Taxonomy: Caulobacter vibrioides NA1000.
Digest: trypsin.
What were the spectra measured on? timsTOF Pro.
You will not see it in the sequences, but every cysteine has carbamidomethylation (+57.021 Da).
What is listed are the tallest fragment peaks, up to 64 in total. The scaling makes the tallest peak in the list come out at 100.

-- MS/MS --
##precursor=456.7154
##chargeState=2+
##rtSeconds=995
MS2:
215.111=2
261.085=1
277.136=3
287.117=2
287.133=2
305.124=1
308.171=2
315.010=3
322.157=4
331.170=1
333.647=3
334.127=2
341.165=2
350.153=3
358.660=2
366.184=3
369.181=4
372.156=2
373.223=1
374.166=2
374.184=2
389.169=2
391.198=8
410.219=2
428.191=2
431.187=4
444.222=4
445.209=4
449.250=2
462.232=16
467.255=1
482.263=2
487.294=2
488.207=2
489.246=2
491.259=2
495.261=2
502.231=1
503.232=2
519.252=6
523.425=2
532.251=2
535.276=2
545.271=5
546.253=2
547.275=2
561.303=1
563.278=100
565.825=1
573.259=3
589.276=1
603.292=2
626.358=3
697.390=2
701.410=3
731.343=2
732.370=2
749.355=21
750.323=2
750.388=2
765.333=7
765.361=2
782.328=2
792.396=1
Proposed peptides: {"YWTASER": "99%"}
Monoisotopic mass: 911.4137 Da; Explained intensity: 63%; Source protein: Aminopeptidase N (CCNA_03680, A0A0H3CCT8); Location: 221-227; Organism: Caulobacter vibrioides; Observed mass: 911.416 Da; Order not shown by the fragments: S5-R7
Assignments:
| m/z | ion |
|---|---|
| 391.198 | y3 |
| 462.232 | y4 |
| 563.278 | y5 |
| 749.355 | y6 |
| 350.153 | b2 |
| 287.133 | y2-17 |
| 374.166 | y3-17 |
| 444.222 | y4-18 |
| 445.209 | y4-17 |
| 545.271 | y5-18 |
| 546.253 | y5-17 |
| 731.343 | y6-18 |
| 366.184 | y6-18(2+) |
| 322.157 | a2 |
| 389.169 | internal TASE |